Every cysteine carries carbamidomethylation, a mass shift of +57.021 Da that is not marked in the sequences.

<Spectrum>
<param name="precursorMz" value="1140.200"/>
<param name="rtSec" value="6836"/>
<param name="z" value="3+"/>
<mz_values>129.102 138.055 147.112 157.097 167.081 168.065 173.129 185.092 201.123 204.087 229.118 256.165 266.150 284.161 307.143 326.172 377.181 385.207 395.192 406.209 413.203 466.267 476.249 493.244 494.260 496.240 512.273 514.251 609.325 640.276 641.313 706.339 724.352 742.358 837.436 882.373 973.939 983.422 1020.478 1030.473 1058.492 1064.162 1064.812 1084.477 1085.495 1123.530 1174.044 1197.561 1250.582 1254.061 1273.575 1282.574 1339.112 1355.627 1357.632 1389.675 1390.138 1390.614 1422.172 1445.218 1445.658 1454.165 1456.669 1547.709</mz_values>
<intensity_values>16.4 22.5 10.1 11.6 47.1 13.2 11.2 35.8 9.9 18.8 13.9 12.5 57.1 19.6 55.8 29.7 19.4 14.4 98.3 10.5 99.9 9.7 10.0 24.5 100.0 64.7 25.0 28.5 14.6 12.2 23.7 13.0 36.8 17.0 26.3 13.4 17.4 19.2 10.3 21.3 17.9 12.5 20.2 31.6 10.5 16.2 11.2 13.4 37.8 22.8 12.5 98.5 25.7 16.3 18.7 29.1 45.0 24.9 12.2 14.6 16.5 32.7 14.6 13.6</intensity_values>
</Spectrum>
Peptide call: [Formyl]-SLPSVETLGCTSVICSDKTGTLTTNQM[Oxidation]SVCK (0.85)
Modified residues: formylation on the N-terminus and oxidation on M27; Monoisotopic mass: 3417.5772 Da; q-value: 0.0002; Observed mass: 3417.578 Da
What each peak is:
129.102: y(1)-H2O
147.112: y(1)
157.097: int. PS-CO
167.081: int. PS-H2O
185.092: int. PS
201.123: a(2)
229.118: b(2)
266.150: int. PSV-H2O
284.161: int. PSV
307.143: y(2)
326.172: b(3)
385.207: a(4)
395.192: b(4)-H2O
406.209: y(3)
413.203: b(4)
493.244: y(4)
494.260: b(5)-H2O
512.273: b(5)
514.251: int. PSVET
640.276: y(5)
641.313: b(6)
724.352: b(7)-H2O
742.358: b(7)
837.436: b(8)-H2O
882.373: y(7)
973.939: y(17)(2+)
983.422: y(8)
1020.478: y(9)-CH4SO
1030.473: y(18)(2+)
1064.162: y(29)(3+)
1084.477: y(9)
1123.530: y(20)(2+)
1174.044: y(21)(2+)
1197.561: y(10)
1250.582: y(23)-CH4SO(2+)
1254.061: y(22)(2+)
1273.575: y(23)-H2O(2+)
1282.574: y(23)(2+)
1339.112: y(24)(2+)
1355.627: y(12)
1390.138: b(26)(2+)
1445.658: y(26)-NH3(2+)
1454.165: y(26)(2+)
1456.669: y(13)
1547.709: b(29)-H2O(2+)

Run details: Species sampled: Mus musculus. The sample: genotype: wild type; material: skeletal muscle; extract: integral membrane fraction (carbonate-extracted); time: adult. For digestion, trypsin was used.